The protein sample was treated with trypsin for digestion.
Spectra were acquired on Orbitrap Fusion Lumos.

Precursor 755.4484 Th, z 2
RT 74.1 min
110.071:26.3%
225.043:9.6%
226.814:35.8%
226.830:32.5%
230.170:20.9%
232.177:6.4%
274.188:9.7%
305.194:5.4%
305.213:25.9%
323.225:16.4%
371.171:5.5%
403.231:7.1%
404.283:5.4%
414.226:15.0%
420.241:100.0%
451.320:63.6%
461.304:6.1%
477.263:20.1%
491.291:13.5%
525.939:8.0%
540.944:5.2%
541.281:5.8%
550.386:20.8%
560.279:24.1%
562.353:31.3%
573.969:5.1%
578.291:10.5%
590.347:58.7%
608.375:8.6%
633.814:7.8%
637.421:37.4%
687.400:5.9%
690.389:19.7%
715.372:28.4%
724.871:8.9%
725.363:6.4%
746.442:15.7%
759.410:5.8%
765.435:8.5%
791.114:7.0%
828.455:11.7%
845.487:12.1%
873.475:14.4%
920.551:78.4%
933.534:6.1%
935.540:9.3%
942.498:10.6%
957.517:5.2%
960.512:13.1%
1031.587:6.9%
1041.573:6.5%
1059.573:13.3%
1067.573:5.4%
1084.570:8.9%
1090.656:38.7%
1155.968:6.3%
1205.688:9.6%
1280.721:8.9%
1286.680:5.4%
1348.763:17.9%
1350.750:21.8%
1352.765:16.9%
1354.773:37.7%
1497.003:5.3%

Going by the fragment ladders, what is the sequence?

The 2+ precursor at m/z 755.4484 corresponds to a neutral mass of 1508.882 Da.

In the y series, reading runs from the C-terminus and begins at water plus a proton (19.018):
y1 451.320: +432.302 = K(+304.21)
y2 550.386: +99.066 = V
y3 637.421: +87.035 = S
y5 920.551: +283.130 = a gap (could be P + W, in either order)
y7 1090.656: +170.105 = a gap (could be A + V, or G + L/I, in either order)
Gap between the last y ion and the whole peptide (MH+): 419.23 = D with the terminal +304.21

b ions, from the N-terminus, starting at a proton (1.007):
b1 420.241: +419.234 = D with the terminal +304.21
b2 477.263: +57.022 = G
b3 590.347: +113.084 = L/I
b4 687.400: +97.053 = P
b5 873.475: +186.075 = W
b6 960.512: +87.037 = S
b7 1059.573: +99.061 = V
From the last b ion up to MH+ less water: 432.31 = K(+304.21)

This spectrum was matched to [+304.2071]-DGLPWSVK[+304.2071], which has a computed mass of 1508.885 Da. Note that the steps do not separate L from I.

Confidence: 0.99
Assigned peaks: 451.320: y1; 550.386: y2; 637.421: y3; 920.551: y5; 1090.656: y7; 420.241: b1; 477.263: b2; 590.347: b3; 687.400: b4; 873.475: b5; 960.512: b6; 1059.573: b7; 942.498: b6-H2O; 1041.573: b7-H2O; 562.353: a3; 845.487: a5; 1031.587: a7; 746.442: precursor-H2O^2; 371.171: int(PWS); 305.213: whole tag